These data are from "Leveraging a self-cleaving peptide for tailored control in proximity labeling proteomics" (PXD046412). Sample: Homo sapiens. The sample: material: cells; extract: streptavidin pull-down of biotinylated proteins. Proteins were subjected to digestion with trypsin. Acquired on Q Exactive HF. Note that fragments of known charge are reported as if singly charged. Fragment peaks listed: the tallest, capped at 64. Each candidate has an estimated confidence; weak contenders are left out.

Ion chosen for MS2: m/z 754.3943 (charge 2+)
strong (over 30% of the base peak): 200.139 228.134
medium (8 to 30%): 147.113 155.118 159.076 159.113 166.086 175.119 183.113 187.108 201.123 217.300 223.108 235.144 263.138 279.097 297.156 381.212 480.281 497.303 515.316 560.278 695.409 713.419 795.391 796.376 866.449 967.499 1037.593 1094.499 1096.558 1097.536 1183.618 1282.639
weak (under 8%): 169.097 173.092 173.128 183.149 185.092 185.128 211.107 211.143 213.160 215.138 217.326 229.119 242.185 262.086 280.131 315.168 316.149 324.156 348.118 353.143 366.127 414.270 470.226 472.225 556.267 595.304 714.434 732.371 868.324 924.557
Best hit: KLTATPTPLGGM(ox)TGF
Probability: 99%
Competing matches: none
PTMs: oxidation on M12 | Theoretical neutral mass: 1506.7752 Da | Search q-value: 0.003 | Protein match: Splicing factor 3B subunit 1 (SF3B1, O75533) | Species: Homo sapiens | Residues the ladder does not order: K1-L2, T3-A4, P6-T7, P8-G11
Peak annotations:
166.09,y1+ +F
223.11,y2+ +G
324.16,y3+ +T
242.19,b2+ +KL
414.27,b4+ +TA
515.32,b5+ +T
713.42,b7+ +PT
1037.59,b11+
497.30,b5-H2O+
695.41,b7-H2O+